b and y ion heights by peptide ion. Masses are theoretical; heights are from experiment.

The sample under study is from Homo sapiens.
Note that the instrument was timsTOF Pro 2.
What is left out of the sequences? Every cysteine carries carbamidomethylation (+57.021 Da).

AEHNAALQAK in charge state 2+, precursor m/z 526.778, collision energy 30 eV
218.150 | 250 <y(2)> / 338.146 | 497 <b(3)> / 346.208 | 544 <y(3)> /
452.189 | 250 <b(4)> / 459.293 | 172 <y(4)> / 523.226 | 281 <b(5)> /
530.330 | 230 <y(5)> / 594.263 | 986 <b(6)> / 601.367 | 392 <y(6)> /
707.347 | 216 <b(7)> / 715.410 | 1000 <y(7)> / 835.406 | 84 <b(8)> /
852.469 | 287 <y(8)> / 906.443 | 108 <b(9)> / 981.511 | 186 <y(9)>

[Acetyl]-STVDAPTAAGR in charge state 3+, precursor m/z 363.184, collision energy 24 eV
303.178 | 207 <y(3)> / 379.693 | 215 <y(8)++> / 429.227 | 33 <y(9)++> /
516.230 | 90 <b(5)> / 613.283 | 209 <b(6)> / 643.352 | 177 <y(7)> /
758.379 | 1000 <y(8)> / 857.448 | 302 <y(9)>

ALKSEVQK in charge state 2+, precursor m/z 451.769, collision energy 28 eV
275.171 | 192 <y(2)> / 313.223 | 87 <b(3)> / 374.240 | 144 <y(3)> /
400.255 | 63 <b(4)> / 503.282 | 206 <y(4)> / 529.298 | 203 <b(5)> /
590.314 | 1000 <y(5)> / 628.366 | 129 <b(6)> / 718.409 | 707 <y(6)> /
756.425 | 200 <b(7)> / 831.493 | 90 <y(7)>

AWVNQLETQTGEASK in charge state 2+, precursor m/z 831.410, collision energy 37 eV
234.145 | 99 <y(2)> / 258.124 | 362 <b(2)> / 305.182 | 74 <y(3)> /
357.192 | 496 <b(3)> / 434.225 | 326 <y(4)> / 471.235 | 246 <b(4)> /
491.246 | 566 <y(5)> / 592.294 | 417 <y(6)> / 599.294 | 376 <b(5)> /
712.378 | 512 <b(6)> / 720.352 | 421 <y(7)> / 821.400 | 1000 <y(8)> /
841.420 | 163 <b(7)> / 942.468 | 155 <b(8)> / 950.443 | 777 <y(9)> /
1063.527 | 488 <y(10)> / 1070.526 | 93 <b(9)> / 1171.574 | 184 <b(10)> /
1191.585 | 153 <y(11)> / 1228.596 | 101 <b(11)> / 1305.628 | 347 <y(12)> /
1357.638 | 74 <b(12)> / 1404.697 | 159 <y(13)> / 1428.675 | 93 <b(13)>

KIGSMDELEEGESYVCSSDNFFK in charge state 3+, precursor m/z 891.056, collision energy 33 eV
294.181 | 468 <y(2)> / 381.179 | 361 <b(7)++> / 386.240 | 684 <b(4)> /
441.250 | 63 <y(3)> / 502.242 | 405 <b(9)++> / 502.711 | 342 <y(8)++> /
552.245 | 1000 <y(9)++> / 555.293 | 76 <y(4)> / 566.763 | 652 <b(10)++> /
595.274 | 456 <b(11)++> / 632.307 | 399 <b(6)> / 633.777 | 139 <y(10)++> /
659.795 | 519 <b(12)++> / 670.320 | 456 <y(5)> / 677.293 | 538 <y(11)++> /
703.311 | 563 <b(13)++> / 757.352 | 374 <y(6)> / 761.350 | 392 <b(7)> /
770.325 | 342 <y(13)++> / 784.843 | 563 <b(14)++> / 834.377 | 620 <b(15)++> /
834.846 | 316 <y(14)++> / 844.384 | 734 <y(7)> / 874.434 | 348 <b(8)> /
899.367 | 430 <y(15)++> / 914.392 | 443 <b(16)++> / 957.908 | 367 <b(17)++> /
1001.424 | 424 <b(18)++> / 1003.477 | 367 <b(9)> / 1004.414 | 595 <y(8)> /
1058.938 | 190 <b(19)++> / 1103.483 | 430 <y(9)> / 1115.959 | 247 <b(20)++> /
1132.519 | 323 <b(10)> / 1189.494 | 279 <b(21)++> / 1189.541 | 240 <b(11)> /
1263.028 | 361 <b(22)++> / 1266.546 | 63 <y(10)> / 1318.583 | 190 <b(12)> /
1405.615 | 607 <b(13)> / 1539.642 | 146 <y(13)> / 1568.678 | 222 <b(14)> /
1667.747 | 177 <b(15)>

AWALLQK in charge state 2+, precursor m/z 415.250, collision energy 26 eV
258.124 | 112 <b(2)> / 275.171 | 217 <y(2)> / 388.255 | 89 <y(3)> /
442.245 | 29 <b(4)> / 501.340 | 237 <y(4)> / 572.377 | 1000 <y(5)> /
758.456 | 167 <y(6)>

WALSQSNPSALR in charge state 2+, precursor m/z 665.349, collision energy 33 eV
258.124 | 393 <b(2)> / 288.203 | 34 <y(2)> / 359.240 | 80 <y(3)> /
371.208 | 167 <b(3)> / 446.272 | 73 <y(4)> / 458.240 | 114 <b(4)> /
543.325 | 553 <y(5)> / 586.298 | 41 <b(5)> / 657.368 | 372 <y(6)> /
673.330 | 94 <b(6)> / 744.400 | 780 <y(7)> / 787.373 | 102 <b(7)> /
872.458 | 443 <y(8)> / 884.426 | 30 <b(8)> / 959.490 | 1000 <y(9)> /
971.458 | 30 <b(9)> / 1042.495 | 33 <b(10)> / 1072.575 | 573 <y(10)> /
1143.612 | 79 <y(11)> / 1155.579 | 67 <b(11)>

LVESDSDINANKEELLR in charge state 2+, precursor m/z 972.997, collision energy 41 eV
401.287 | 670 <y(3)> / 429.234 | 110 <b(4)> / 530.330 | 417 <y(4)> /
659.372 | 561 <y(5)> / 859.404 | 461 <b(8)> / 972.547 | 1000 <y(8)> /
973.447 | 758 <b(9)> / 1086.590 | 461 <y(9)> / 1199.674 | 505 <y(10)>

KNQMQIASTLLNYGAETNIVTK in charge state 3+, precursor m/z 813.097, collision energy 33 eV
248.160 | 296 <y(2)> / 347.229 | 388 <y(3)> / 407.716 | 398 <b(7)++> /
460.313 | 408 <y(4)> / 501.755 | 424 <b(9)++> / 502.244 | 138 <b(4)> /
548.288 | 296 <y(10)++> / 558.298 | 735 <b(10)++> / 574.356 | 112 <y(5)> /
605.309 | 306 <y(11)++> / 614.840 | 464 <b(11)++> / 630.303 | 316 <b(5)> /
661.851 | 408 <y(12)++> / 671.861 | 413 <b(12)++> / 675.404 | 367 <y(6)> /
718.393 | 377 <y(13)++> / 743.387 | 612 <b(6)> / 753.393 | 521 <b(13)++> /
781.903 | 428 <b(14)++> / 804.446 | 367 <y(7)> / 812.433 | 311 <y(15)++> /
814.424 | 1000 <b(7)> / 817.422 | 357 <b(15)++> / 847.952 | 209 <y(16)++> /
875.483 | 260 <y(8)> / 881.943 | 362 <b(16)++> / 901.456 | 230 <b(8)> /
904.494 | 393 <y(17)++> / 932.467 | 122 <b(17)++> / 932.505 | 648 <y(9)> /
968.523 | 291 <y(18)++> / 1002.504 | 194 <b(9)> / 1046.031 | 122 <b(19)++> /
1095.565 | 209 <b(20)++> / 1095.568 | 255 <y(10)> / 1115.588 | 138 <b(10)> /
1146.089 | 179 <b(21)++> / 1209.611 | 245 <y(11)> / 1228.672 | 245 <b(11)> /
1342.715 | 189 <b(12)>